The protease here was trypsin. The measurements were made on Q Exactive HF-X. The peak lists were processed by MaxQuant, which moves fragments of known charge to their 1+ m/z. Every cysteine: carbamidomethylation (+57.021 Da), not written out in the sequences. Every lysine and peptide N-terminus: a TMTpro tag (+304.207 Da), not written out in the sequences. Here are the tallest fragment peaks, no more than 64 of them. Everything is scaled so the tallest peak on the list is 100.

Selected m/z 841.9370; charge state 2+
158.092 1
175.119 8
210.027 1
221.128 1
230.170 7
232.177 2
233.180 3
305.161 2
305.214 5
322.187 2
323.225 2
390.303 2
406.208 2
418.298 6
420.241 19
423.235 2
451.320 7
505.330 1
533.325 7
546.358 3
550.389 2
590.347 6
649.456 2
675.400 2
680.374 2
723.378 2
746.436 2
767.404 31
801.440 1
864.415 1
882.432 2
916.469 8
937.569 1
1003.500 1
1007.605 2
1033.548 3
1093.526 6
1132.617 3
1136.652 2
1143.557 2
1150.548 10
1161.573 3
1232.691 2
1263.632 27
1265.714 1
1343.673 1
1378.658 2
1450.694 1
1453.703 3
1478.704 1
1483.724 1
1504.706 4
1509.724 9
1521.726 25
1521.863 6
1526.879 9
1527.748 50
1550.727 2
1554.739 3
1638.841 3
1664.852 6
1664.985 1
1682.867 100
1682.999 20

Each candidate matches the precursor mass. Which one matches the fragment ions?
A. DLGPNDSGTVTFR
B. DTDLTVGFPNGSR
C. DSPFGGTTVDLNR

Option A. Matches among the b and y ions: 16 for A, 3 for B and 3 for C.

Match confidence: 0.99
Peak labels:
158.092 y1-NH3
175.119 y1
305.161 y2-NH3
305.214 tag ion
322.187 y2
406.208 y3-NH3
420.241 b1
423.235 y3
505.330 a2
533.325 b2
590.347 b3
680.374 y6
767.404 y7
801.440 b5
864.415 y8-H2O
882.432 y8
916.469 b6
1003.500 b7
1093.526 y10
1143.557 b9-H2O
1150.548 y11
1161.573 b9
1263.632 y12
1343.673 b11-H2O
1682.867 precursor